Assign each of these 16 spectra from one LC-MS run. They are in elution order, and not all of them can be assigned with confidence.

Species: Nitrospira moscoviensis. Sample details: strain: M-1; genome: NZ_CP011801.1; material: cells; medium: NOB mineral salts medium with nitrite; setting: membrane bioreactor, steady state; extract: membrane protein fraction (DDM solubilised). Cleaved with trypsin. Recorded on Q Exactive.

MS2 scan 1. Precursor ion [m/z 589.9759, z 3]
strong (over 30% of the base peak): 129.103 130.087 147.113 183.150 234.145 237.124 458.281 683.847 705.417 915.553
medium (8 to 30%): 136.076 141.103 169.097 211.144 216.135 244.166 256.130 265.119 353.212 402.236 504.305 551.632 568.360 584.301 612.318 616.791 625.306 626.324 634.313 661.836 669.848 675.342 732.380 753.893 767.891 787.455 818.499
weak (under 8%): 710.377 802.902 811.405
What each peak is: {"147.11": "y1", "234.15": "y2", "402.24": "y4", "551.63": "y15³⁺", "634.31": "b11²⁺", "683.85": "b12²⁺", "732.38": "b13²⁺", "767.89": "b14²⁺", "811.41": "b15²⁺", "129.10": "y1-H2O", "130.09": "y1-NH3", "216.14": "y2-H2O", "625.31": "b11-H2O²⁺", "584.30": "parent-NH3³⁺", "256.13": "internal PAS"}
Likeliest peptide: N(deam)GSQRRHETVTVPASK 0.70

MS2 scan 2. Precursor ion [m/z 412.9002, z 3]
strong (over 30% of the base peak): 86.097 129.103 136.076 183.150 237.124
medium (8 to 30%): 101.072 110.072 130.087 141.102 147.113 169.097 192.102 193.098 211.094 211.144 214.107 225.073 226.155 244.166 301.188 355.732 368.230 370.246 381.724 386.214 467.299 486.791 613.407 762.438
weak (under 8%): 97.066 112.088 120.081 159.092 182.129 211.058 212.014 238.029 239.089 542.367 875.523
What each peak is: {"147.11": "y1", "244.17": "y2", "762.44": "y6", "381.72": "y6²⁺", "875.52": "y7", "486.79": "y8²⁺", "129.10": "y1-H2O", "130.09": "y1-NH3", "226.16": "y2-H2O", "237.12": "a2", "141.10": "internal PA-CO", "169.10": "internal PA", "183.15": "internal PI-CO", "211.14": "internal PI", "86.10": "immonium L/I", "110.07": "immonium H", "112.09": "immonium R-NH3", "136.08": "immonium Y"}
Likeliest peptide: TYPIH(cam)RPAPK 0.70

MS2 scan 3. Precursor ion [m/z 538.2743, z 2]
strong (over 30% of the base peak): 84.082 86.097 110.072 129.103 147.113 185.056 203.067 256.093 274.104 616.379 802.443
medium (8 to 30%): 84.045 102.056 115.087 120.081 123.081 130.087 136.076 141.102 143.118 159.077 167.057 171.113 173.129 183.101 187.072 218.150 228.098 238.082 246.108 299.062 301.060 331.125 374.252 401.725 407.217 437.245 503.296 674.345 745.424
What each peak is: {"147.11": "y1", "218.15": "y2", "374.25": "y3", "503.30": "y4", "616.38": "y5", "745.42": "y6", "802.44": "y7", "401.73": "y7²⁺", "437.25": "y8²⁺", "203.07": "b2", "274.10": "b3", "331.13": "b4", "129.10": "y1-H2O", "130.09": "y1-NH3", "185.06": "b2-H2O", "256.09": "b3-H2O", "246.11": "a3", "159.08": "internal SA", "187.07": "internal GE", "84.05": "immonium E-H2O", "84.08": "immonium K-NH3", "86.10": "immonium L/I", "102.06": "immonium E"}
Likeliest peptide: (fo)-SSAGELERAK 0.90

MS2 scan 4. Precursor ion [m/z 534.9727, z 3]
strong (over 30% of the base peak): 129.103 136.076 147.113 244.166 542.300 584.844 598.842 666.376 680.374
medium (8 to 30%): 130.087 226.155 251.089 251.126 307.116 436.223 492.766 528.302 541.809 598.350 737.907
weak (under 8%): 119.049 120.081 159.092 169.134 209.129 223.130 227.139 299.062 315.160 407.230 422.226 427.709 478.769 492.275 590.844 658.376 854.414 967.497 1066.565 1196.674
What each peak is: {"147.11": "y1", "244.17": "y2", "407.23": "y3", "315.16": "b5²⁺", "436.22": "b7²⁺", "492.77": "b8²⁺", "542.30": "b9²⁺", "1196.67": "b10", "598.84": "b10²⁺", "680.37": "b11²⁺", "129.10": "y1-H2O", "130.09": "y1-NH3", "226.16": "y2-H2O", "227.14": "y2-NH3", "854.41": "b7-NH3", "427.71": "b7-NH3²⁺", "967.50": "b8-NH3", "1066.57": "b9-NH3", "136.08": "immonium Y"}
Likeliest peptide: (fo)-SSNRRIEIVLYPK 0.35; alternatively S(fo)SNRRIEIVLYPK 0.15; alternatively SS(fo)NRRIEIVLYPK 0.15
The peaks do not settle the modification site.

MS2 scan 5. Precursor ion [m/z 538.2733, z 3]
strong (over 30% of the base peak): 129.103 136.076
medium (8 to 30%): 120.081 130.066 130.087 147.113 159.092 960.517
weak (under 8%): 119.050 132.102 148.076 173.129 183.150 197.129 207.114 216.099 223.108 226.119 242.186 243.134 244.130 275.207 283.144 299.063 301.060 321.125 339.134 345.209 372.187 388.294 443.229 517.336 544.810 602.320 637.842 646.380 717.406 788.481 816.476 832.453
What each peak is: {"147.11": "y1", "275.21": "y2", "388.29": "y3", "517.34": "y4", "646.38": "y5", "832.45": "y6", "960.52": "y8", "544.81": "y9²⁺", "602.32": "y10²⁺", "637.84": "y11²⁺", "339.13": "b2", "129.10": "y1-H2O", "130.09": "y1-NH3", "321.13": "b2-H2O", "148.08": "a1", "242.19": "internal LK", "243.13": "internal EL", "244.13": "internal DK", "372.19": "internal ADKG", "120.08": "immonium F", "136.08": "immonium Y", "159.09": "immonium W"}
Likeliest peptide: (fo)-FYADKGAWEELKK 0.75

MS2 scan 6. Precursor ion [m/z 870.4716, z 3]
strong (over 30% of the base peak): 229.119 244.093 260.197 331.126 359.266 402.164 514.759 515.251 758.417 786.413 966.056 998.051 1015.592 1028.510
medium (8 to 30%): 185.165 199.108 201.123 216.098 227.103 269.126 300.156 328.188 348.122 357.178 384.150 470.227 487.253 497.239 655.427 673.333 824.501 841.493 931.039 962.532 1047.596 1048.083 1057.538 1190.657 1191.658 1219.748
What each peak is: {"260.20": "y2", "359.27": "y3", "1219.75": "y11", "824.50": "y15²⁺", "962.53": "y17²⁺", "998.05": "y18²⁺", "1047.60": "y19²⁺", "402.16": "b4", "515.25": "b5", "966.06": "y18-CH4SO²⁺", "1015.59": "y19-CH4SO²⁺", "269.13": "b3-H2O", "384.15": "b4-H2O", "497.24": "b5-H2O", "487.25": "a5", "328.19": "internal DLV", "331.13": "internal SQD", "348.12": "internal AM(ox)E", "357.18": "internal QDL"}
Likeliest peptide: ASQDLVAM(ox)EVTLDGRTITGFKVLK at M+1 0.90

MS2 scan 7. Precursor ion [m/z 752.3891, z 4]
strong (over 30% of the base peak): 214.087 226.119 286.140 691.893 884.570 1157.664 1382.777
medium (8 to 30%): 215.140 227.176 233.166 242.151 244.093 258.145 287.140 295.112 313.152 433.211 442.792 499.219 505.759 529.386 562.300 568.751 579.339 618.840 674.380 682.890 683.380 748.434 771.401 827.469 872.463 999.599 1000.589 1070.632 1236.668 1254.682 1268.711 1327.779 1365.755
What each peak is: {"529.39": "y4", "884.57": "y7", "442.79": "y7²⁺", "999.60": "y8", "1070.63": "y9", "1157.66": "y10", "579.34": "y10²⁺", "1382.78": "y12", "691.89": "y12²⁺", "748.43": "y13²⁺", "827.47": "y15²⁺", "286.14": "b3", "433.21": "b4", "1268.71": "y11-NH3", "1365.76": "y12-NH3", "682.89": "y12-H2O²⁺", "683.38": "y12-NH3²⁺", "258.15": "a3", "226.12": "internal PQ", "227.18": "internal LI", "242.15": "internal QL", "244.09": "internal DQ", "295.11": "internal FM(ox)", "313.15": "internal PQS", "499.22": "internal PQSAD"}
Likeliest peptide: DGIFM(ox)SWKDQQSALPQSADNQLRLIK at M+1 0.85

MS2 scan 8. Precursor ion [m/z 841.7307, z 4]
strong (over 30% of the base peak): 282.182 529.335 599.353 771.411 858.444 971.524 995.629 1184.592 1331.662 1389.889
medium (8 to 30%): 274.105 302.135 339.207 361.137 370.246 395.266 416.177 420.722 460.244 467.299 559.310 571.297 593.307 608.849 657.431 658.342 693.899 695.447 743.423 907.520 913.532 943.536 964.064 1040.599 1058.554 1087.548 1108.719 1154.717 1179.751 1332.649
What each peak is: {"529.34": "y5", "657.43": "y6", "995.63": "y9", "1108.72": "y10", "370.25": "y10³⁺", "1179.75": "y11", "1389.89": "y13", "695.45": "y13²⁺", "571.30": "b6", "771.41": "b8", "858.44": "b9", "971.52": "b10", "1058.55": "b11", "1331.66": "b14", "420.72": "b9-H2O²⁺", "743.42": "a8", "943.54": "a10", "274.11": "internal SAD", "282.18": "internal PIA", "302.14": "internal TAE", "339.21": "internal PLQ", "361.14": "internal SSAD", "395.27": "internal LPIA", "416.18": "internal NTAE", "467.30": "internal PLQK"}
Likeliest peptide: TAGRNASISISSADINTAELPIALPLQKPVSVK at M+2 0.85

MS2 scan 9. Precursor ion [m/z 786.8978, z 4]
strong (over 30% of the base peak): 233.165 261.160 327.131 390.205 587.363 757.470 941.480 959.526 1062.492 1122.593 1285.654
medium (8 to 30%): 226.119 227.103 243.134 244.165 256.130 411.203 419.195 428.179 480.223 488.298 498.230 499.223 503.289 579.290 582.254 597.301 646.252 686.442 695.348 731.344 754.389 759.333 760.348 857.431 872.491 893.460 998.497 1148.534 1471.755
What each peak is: {"488.30": "y5", "587.36": "y6", "686.44": "y7", "757.47": "y8", "872.49": "y9", "959.53": "y10", "1122.59": "y11", "1285.65": "y12", "1471.76": "y14", "857.43": "y18²⁺", "941.48": "y20²⁺", "261.16": "b2", "390.21": "b3", "503.29": "b4", "1148.53": "b11", "233.17": "a2", "226.12": "internal PAG", "243.13": "internal IE", "327.13": "internal PGGD", "411.20": "internal PAGGGA", "428.18": "internal PGGDT"}
Likeliest peptide: FIEIPGGDTAM(ox)LPAGGGASVYYSDAVVARGGK at M+2 0.90

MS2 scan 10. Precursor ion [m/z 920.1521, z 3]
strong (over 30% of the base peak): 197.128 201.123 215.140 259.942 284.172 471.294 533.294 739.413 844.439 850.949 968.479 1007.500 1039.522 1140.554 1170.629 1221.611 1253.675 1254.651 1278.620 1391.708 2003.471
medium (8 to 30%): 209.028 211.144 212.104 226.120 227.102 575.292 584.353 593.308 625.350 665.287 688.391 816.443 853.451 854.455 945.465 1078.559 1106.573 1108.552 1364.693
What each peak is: {"284.17": "y2", "739.41": "y7", "853.45": "y8", "968.48": "y9", "1039.52": "y10", "1140.55": "y11", "584.35": "b6", "844.44": "b8", "1007.50": "b9", "1106.57": "b10", "1221.61": "b11", "1278.62": "b12", "1391.71": "b13", "1078.56": "y20-H2O²⁺", "850.95": "b16-H2O²⁺", "816.44": "a8", "197.13": "internal LT-H2O", "201.12": "internal SI", "212.10": "internal NP", "215.14": "internal LT", "593.31": "internal PSASLH", "854.46": "y8 iso1"}
Likeliest peptide: GRSIVAMEYVDGLLLTADNPSASLHK at M+1 0.99

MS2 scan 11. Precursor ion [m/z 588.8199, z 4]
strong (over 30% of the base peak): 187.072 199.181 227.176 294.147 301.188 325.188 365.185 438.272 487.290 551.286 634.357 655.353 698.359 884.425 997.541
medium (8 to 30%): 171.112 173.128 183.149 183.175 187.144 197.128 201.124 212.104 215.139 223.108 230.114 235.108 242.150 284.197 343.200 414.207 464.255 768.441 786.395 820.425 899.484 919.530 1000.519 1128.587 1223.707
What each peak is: {"294.15": "y2", "365.19": "y3", "464.26": "y4", "551.29": "y5", "698.36": "y6", "414.21": "y7²⁺", "884.43": "y8", "227.18": "b2", "284.20": "b3", "1223.71": "b13", "301.19": "y3-CH4SO", "487.29": "y5-CH4SO", "634.36": "y6-CH4SO", "820.43": "y8-CH4SO", "438.27": "b5-H2O", "199.18": "a2", "171.11": "internal LG", "187.07": "internal GE", "187.14": "internal TI-CO", "197.13": "internal TI-H2O", "212.10": "internal GAT-H2O", "215.14": "internal TI", "230.11": "internal GAT", "235.11": "internal FS", "242.15": "internal LGA", "343.20": "internal LGAT"}
Likeliest peptide: ILGATIVAARAGEMIGEFSVAM(ox)K at M+1 0.90

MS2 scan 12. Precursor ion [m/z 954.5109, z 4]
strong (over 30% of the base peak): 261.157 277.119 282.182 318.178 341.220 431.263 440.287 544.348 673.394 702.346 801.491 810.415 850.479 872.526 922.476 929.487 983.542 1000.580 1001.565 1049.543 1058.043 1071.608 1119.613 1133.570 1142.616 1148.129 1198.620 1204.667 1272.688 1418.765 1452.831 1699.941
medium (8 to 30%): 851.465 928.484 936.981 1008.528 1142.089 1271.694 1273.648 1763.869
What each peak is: {"261.16": "y2", "318.18": "y3", "431.26": "y4", "544.35": "y5", "673.39": "y6", "801.49": "y7", "872.53": "y8", "1000.58": "y9", "1071.61": "y10", "1271.69": "y12", "1418.77": "y13", "1699.94": "y16", "850.48": "y16²⁺", "1763.87": "b16", "1058.04": "b19²⁺", "1142.09": "b21²⁺", "1198.62": "b22²⁺", "983.54": "y9-NH3", "1133.57": "b21-NH3²⁺", "277.12": "internal FE", "282.18": "internal PAI", "1272.69": "y12 iso1"}
Likeliest peptide: NGAFDTDLYQRLLAANHLTPAIFEAAQAKEILGNK at M+1 0.90

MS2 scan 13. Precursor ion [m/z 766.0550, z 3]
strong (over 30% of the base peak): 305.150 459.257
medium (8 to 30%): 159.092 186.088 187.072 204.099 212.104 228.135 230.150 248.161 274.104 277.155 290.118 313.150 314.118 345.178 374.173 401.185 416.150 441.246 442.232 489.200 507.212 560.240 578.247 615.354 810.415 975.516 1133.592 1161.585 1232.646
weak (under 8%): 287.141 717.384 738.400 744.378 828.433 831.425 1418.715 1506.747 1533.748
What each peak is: {"248.16": "y2", "459.26": "y4", "615.35": "y6", "831.43": "y8", "717.38": "y12²⁺", "810.42": "y13²⁺", "305.15": "b2", "507.21": "b4", "578.25": "b5", "230.15": "y2-H2O", "345.18": "y3-NH3", "441.25": "y4-H2O", "442.23": "y4-NH3", "287.14": "b2-H2O", "374.17": "b3-H2O", "489.20": "b4-H2O", "560.24": "b5-H2O", "277.16": "a2", "187.07": "internal DA", "212.10": "internal PN", "274.10": "internal SDA", "313.15": "internal PNT", "159.09": "immonium W"}
Likeliest peptide: (fo)-LYSDAVWFWRISEGVPNTK 0.90

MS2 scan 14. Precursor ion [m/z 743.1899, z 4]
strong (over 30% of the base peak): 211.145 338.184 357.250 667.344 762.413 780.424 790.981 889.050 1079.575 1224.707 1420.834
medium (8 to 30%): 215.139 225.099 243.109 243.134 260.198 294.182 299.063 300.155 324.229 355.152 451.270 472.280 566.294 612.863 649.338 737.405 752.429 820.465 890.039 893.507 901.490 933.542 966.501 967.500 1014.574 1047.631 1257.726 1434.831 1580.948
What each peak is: {"260.20": "y2", "357.25": "y3", "472.28": "y4", "1257.73": "y10", "1580.95": "y13", "790.98": "y13²⁺", "889.05": "y15²⁺", "225.10": "b2", "338.18": "b3", "451.27": "b4", "566.29": "b5", "667.34": "b6", "780.42": "b7", "893.51": "b8", "1079.58": "b10", "649.34": "b6-H2O", "762.41": "b7-H2O", "752.43": "a7", "211.15": "internal LP", "215.14": "internal TI", "243.13": "internal LE", "294.18": "internal PVP", "300.16": "internal LEG", "324.23": "internal PLI"}
Likeliest peptide: SHLLDTILEGLPVPLIFIRQQIDPLK at M+1 0.99

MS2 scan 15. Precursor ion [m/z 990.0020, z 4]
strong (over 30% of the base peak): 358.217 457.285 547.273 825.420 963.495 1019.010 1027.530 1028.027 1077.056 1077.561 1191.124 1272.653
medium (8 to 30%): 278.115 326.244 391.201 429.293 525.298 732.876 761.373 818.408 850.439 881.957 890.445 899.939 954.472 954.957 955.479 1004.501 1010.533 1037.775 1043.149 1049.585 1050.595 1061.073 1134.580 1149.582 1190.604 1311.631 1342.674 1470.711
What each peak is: {"1049.59": "y8", "525.30": "y8²⁺", "825.42": "y14²⁺", "881.96": "y15²⁺", "963.50": "y16²⁺", "1027.53": "y17²⁺", "1077.06": "y18²⁺", "1190.60": "y20²⁺", "358.22": "b3", "457.29": "b4", "1311.63": "b11", "954.47": "y16-H2O²⁺", "1019.01": "y17-NH3²⁺", "429.29": "a4", "278.12": "internal NY", "326.24": "internal LLV", "391.20": "internal YNL", "1028.03": "y17²⁺ iso1", "1050.60": "y8 iso1", "1077.56": "y18²⁺ iso1"}
Likeliest peptide: MLLVIDNYDSFTYNLVQYLGELGEDVRVYRNDK at M+2 0.70; alternatively MLLVIDNYDSFTYN(deam)LVQYLGELGEDVRVYRNDK at M+1 0.15
The extra dalton could be deamidation or an isotope peak.

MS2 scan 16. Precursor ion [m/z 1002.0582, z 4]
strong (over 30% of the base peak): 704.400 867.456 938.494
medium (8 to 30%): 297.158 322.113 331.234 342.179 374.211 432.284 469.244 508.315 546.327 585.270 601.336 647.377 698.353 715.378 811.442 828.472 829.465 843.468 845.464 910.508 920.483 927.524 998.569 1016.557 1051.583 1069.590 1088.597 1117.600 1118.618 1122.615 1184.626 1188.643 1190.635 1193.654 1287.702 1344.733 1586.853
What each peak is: {"331.23": "y3", "432.28": "y4", "546.33": "y5", "647.38": "y6", "704.40": "y7", "867.46": "y8", "938.49": "y9", "1051.58": "y10", "1122.62": "y11", "1193.65": "y12", "342.18": "b4", "715.38": "b7", "828.47": "b8", "927.52": "b9", "998.57": "b10", "1069.59": "b11", "1184.63": "b12", "920.48": "y9-H2O", "585.27": "b6-NH3", "698.35": "b7-NH3", "811.44": "b8-NH3", "910.51": "b9-NH3", "374.21": "internal PYL"}
Likeliest peptide: GGINPYLLVAADIAGVTEIYRLGGVQAVAALAYGTNTIAK at M+1 0.85